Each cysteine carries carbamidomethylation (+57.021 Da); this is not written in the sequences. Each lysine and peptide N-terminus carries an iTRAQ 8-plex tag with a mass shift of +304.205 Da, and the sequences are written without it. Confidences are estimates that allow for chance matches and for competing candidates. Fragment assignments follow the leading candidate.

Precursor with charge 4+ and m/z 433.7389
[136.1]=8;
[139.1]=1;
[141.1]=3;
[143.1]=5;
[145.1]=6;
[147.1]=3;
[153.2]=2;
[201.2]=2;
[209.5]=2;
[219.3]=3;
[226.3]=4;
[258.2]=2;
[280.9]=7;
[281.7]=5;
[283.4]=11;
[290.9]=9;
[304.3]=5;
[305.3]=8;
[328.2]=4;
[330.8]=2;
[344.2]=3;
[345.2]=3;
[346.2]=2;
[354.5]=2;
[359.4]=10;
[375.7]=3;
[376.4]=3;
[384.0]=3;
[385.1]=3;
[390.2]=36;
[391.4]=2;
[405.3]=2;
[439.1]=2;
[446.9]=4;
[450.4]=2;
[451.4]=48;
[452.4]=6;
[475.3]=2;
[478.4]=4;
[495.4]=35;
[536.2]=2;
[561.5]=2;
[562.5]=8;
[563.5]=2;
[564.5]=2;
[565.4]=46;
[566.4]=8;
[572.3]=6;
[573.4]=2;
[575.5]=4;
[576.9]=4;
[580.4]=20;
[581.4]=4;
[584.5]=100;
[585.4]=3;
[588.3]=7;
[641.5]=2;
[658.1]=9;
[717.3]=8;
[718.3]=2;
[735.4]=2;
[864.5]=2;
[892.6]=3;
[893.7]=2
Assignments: y1 +K (451.4), y2 +E (580.4), y2++ (290.9), y5++ +DPY (478.4), y7++ +PD (584.5), y8++ +F (658.1), b2 +LF (565.4), b2++ (283.4), b5 +PDD (892.6), b5++ (446.9), b6++ +P (495.4), b7++ +Y (576.9), y2-H2O (562.5), a1 (390.2), imm Y (136.1), y1 iso1 (452.4), y2-H2O iso1 (563.5), b2 iso1 (566.4), y2 iso1 (581.4), b5 iso1 (893.7)
Possible peptides:
* LFPDDPYEK [99%]
Modified residues: only the fixed ones
Molecular formula: C67[13C]14H122N16[15N]2O23
Calculated monoisotopic mass: 1730.9341 Da
Explained intensity: 71%
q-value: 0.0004
Residues the ladder does not order: P3-D4

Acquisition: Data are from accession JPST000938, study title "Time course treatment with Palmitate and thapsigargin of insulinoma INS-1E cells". The sample originates from Rattus rattus. Sample details: material: INS-1E insulinoma cells; strain: INS-1E. Digestion enzyme: trypsin. Instrument and fragmentation method: LTQ Orbitrap Velos, CID. Fragment masses are of low resolution, good to about 0.5 m/z.